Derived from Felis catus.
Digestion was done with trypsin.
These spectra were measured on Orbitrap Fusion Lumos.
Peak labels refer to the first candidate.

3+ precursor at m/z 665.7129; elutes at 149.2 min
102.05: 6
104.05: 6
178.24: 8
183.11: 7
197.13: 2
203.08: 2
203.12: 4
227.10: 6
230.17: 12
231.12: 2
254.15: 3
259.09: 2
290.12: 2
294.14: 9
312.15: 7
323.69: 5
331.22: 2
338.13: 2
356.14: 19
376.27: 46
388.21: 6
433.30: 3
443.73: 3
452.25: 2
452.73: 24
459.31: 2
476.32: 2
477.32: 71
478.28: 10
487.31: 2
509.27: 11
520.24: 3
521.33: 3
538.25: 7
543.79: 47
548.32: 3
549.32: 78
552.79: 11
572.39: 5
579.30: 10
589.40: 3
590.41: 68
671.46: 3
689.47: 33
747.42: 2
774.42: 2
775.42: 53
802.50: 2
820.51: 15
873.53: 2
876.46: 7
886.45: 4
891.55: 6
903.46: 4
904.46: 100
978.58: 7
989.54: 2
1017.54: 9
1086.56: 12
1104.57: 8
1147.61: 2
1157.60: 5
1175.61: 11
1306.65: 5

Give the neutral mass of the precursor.
That works out to 1994.117 Da: (m/z − 1.00728) × 3.

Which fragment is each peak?
376.27,y1
477.32,y2
590.41,y3
689.47,y4
820.51,y5
891.55,y6
978.58,y7
331.22,b1
478.28,b2
549.32,b3
775.42,b5
904.46,b6
1017.54,b7
1104.57,b8
1175.61,b9
1306.65,b10
459.31,y2-H2O
572.39,y3-H2O
671.46,y4-H2O
802.50,y5-H2O
873.53,y6-H2O
886.45,b6-H2O
1086.56,b8-H2O
1157.60,b9-H2O
521.33,a3
747.42,a5
876.46,a6
989.54,a7
1147.61,a9
203.08,internal AM
203.12,internal MV-CO
227.10,internal PE
231.12,internal MV
259.09,internal EE
290.12,internal SAM
338.13,internal PEE-H2O
356.14,internal PEE
102.05,imm E
104.05,imm M
230.17,whole tag

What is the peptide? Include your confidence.
[TMT6plex]-TFAPEEISAMVLTK[TMT6plex]
Confidence: confident
Other contenders: none in contention